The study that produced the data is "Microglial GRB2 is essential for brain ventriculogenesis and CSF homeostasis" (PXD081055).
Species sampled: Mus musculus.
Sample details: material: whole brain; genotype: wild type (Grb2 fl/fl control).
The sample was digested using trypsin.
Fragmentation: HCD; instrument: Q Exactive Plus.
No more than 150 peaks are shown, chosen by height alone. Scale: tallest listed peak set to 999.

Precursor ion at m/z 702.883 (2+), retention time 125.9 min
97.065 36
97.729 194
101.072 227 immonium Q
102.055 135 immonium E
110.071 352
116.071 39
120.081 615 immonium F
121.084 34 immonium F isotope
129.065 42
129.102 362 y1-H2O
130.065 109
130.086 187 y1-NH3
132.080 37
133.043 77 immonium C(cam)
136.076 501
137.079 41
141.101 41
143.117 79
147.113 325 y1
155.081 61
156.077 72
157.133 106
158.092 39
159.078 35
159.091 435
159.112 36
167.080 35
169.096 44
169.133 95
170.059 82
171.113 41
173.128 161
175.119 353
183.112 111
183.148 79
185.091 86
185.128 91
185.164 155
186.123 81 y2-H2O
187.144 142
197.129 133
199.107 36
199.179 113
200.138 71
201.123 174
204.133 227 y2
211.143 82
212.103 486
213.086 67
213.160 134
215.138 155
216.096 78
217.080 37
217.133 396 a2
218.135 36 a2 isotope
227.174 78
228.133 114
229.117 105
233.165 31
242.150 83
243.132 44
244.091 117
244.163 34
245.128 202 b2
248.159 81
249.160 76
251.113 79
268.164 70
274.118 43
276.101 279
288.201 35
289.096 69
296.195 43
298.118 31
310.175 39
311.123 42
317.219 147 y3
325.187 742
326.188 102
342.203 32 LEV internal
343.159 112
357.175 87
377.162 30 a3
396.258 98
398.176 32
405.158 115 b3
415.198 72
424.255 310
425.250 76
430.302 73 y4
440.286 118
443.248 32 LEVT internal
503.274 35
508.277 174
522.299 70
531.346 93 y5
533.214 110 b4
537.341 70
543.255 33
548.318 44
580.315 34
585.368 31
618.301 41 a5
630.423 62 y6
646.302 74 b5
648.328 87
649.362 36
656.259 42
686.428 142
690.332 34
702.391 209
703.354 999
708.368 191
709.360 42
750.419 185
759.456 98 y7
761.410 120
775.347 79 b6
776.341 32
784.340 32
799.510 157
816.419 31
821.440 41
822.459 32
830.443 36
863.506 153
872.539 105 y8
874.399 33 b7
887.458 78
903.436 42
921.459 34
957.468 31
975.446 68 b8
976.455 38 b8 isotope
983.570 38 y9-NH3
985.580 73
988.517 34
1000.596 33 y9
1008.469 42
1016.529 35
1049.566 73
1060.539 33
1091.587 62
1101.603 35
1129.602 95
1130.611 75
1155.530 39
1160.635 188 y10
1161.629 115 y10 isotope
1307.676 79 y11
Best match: PFC(+57.02)QLEVTLLGK, confident, 99%
Formula: C64H105N15O18S | Theoretical neutral mass: 1403.7483 Da | Backbone bonds with an ion: 11 of 11 | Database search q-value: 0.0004 | Residues the ladder does not order: none